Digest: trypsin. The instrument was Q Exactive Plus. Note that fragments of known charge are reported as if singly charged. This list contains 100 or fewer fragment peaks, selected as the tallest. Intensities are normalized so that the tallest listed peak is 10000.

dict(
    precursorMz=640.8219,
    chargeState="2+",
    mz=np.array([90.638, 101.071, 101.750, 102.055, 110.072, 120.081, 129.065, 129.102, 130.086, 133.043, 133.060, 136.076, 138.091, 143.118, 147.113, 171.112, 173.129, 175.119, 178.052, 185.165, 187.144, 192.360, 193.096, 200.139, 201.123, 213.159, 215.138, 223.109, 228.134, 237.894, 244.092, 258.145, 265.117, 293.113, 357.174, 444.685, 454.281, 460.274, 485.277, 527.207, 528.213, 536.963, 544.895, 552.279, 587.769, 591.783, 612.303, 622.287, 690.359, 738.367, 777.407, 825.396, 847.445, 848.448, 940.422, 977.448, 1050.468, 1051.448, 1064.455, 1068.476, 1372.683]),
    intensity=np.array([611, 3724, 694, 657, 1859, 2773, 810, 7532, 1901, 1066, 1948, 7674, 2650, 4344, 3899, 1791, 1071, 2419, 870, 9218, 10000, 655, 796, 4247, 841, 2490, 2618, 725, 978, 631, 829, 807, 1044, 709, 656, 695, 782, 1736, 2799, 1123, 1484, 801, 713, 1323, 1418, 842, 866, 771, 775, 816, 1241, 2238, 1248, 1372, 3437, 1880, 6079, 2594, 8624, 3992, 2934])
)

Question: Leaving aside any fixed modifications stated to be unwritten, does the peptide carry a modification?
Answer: Yes, the peptide has deamidation on N7.

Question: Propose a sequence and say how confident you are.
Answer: VLQDSYN[+0.9840]ALEK (firm)

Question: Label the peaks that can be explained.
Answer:
  101.071 imm Q
  102.055 imm E
  129.102 y1-H2O+
  130.086 y1-NH3+
  136.076 imm Y
  147.113 y1+
  185.165 a2+
  213.159 b2+
  258.145 y2-H2O+
  357.174 internal LQD
  460.274 y4+
  738.367 y6+
  825.396 y7+
  940.422 y8+
  1050.468 y9-H2O+
  1051.448 y9-NH3+
  1068.476 y9+

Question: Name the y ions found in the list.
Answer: y1, y4, y6, y7, y8 and y9.